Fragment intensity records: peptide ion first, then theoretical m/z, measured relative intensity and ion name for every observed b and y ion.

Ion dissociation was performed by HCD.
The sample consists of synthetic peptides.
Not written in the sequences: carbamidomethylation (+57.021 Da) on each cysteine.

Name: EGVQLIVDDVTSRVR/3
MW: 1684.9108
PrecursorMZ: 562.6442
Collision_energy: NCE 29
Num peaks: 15
175.119 3 y1
187.071 10 b2
286.140 3 b3
359.222 9 y6++
414.198 2 b4
416.735 14 y7++
474.249 15 y8++
523.783 59 y9++
527.282 2 b5
580.325 100 y10++
636.867 77 y11++
700.896 41 y12++
717.437 1 y6
750.431 5 y13++
778.941 5 y14++

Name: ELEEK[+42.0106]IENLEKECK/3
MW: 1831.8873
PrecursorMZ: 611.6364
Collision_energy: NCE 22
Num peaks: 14
243.134 12 b2
307.143 4 y2
347.165 2 y5++
372.177 1 b3
403.707 4 y6++
460.729 12 y7++
501.219 1 b4
525.250 91 y8++
581.792 97 y9++
635.314 5 b10++
666.845 76 y10++
731.366 90 y11++
795.888 100 y12++
852.430 4 y13++

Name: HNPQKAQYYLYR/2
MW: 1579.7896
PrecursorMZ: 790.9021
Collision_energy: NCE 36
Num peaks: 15
175.119 8 y1
252.109 94 b2
338.182 5 y2
451.266 3 y3
552.795 2 y8++
614.330 5 y4
665.351 6 y10++
722.373 3 y11++
777.393 9 y5
905.452 12 y6
976.489 34 y7
1104.584 21 y8
1232.642 6 y9
1329.695 100 y10
1443.738 4 y11

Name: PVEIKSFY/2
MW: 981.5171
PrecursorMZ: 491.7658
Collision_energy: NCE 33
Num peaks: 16
182.081 56 y1
197.128 100 b2
326.171 76 b3
327.695 6 b6++
329.150 24 y2
401.229 15 b7++
416.182 4 y3
439.255 23 b4
443.239 1 y7++
544.277 65 y4
567.350 7 b5
654.382 8 b6
657.361 27 y5
786.403 45 y6
801.451 3 b7
885.472 22 y7

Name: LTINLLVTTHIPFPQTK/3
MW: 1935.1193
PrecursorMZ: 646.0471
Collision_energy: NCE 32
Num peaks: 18
147.113 21 y1
215.139 51 b2
248.160 8 y2
473.272 62 y4
553.832 8 b10++
634.854 23 y11++
691.396 33 y12++
717.393 100 y6
747.938 31 y13++
804.959 31 y14++
830.477 10 y7
861.501 38 y15++
912.025 10 y16++
967.536 10 y8
1068.584 10 y9
1169.631 44 y10
1268.700 21 y11
1381.784 8 y12

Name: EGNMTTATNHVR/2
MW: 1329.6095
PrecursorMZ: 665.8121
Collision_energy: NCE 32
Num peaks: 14
175.119 30 y1
187.071 9 b2
274.187 10 y2
301.114 71 b3
411.246 13 y3
432.155 13 b4
515.759 8 y9++
572.780 57 y10++
626.337 51 y5
697.374 58 y6
798.422 89 y7
899.469 100 y8
1030.510 27 y9
1144.553 10 y10